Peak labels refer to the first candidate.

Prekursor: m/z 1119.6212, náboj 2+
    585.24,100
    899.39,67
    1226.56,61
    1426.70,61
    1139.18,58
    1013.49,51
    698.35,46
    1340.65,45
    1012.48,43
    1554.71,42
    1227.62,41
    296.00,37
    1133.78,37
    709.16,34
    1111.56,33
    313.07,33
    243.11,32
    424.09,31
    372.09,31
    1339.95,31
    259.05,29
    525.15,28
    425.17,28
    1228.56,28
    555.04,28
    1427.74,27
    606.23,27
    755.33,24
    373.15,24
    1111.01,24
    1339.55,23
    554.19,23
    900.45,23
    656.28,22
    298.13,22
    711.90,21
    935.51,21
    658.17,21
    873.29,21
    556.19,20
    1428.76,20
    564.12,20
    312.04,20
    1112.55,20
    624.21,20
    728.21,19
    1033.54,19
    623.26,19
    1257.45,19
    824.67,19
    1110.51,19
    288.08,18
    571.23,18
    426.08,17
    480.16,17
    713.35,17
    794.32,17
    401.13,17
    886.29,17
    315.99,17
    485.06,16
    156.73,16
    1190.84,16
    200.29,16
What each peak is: 288.08 is y2 | 401.13 is y3 | 585.24 is y5 | 698.35 is y6 | 899.39 is y8 | 1012.48 is y9 | 1111.56 is y10 | 1226.56 is y11 | 1426.70 is y13 | 1554.71 is y14 | 313.07 is b3 | 571.23 is b5 | 296.00 is b3-NH3 | 424.09 is b4-H2O | 554.19 is b5-NH3 | 794.32 is b7-H2O | 656.28 is a6 | 1339.55 is b12 or y12 | 900.45 is y8 M+1 | 1112.55 is y10 M+1 | 1227.62 is y11 M+1 | 1427.74 is y13 M+1
Assignment: QALEEIQSLDVINSIPSILR [0.99]
Modifications: none
Theoretical neutral mass: 2237.2267 Da
Backbone bonds with an ion: 12 of 19
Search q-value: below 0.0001
From protein: Homoserine dehydrogenase (Tery_4567, Q10W31)
Residues: 413-432
Taxon: Trichodesmium erythraeum
Observed mass: 2237.228 Da
Residues the ladder does not order: Q1-L3, S8-L9, N13-S14, P16-S17, L19-R20

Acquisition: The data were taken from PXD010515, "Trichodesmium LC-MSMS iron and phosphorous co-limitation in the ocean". Source species: Trichodesmium erythraeum IMS101. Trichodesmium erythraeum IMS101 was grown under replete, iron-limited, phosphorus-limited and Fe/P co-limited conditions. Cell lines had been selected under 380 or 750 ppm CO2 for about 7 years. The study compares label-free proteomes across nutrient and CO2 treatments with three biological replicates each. Recorded for this sample: strain: IMS101. Protease used: trypsin. Note that the instrument was Orbitrap Fusion. Fragment tolerance: 0.5 m/z.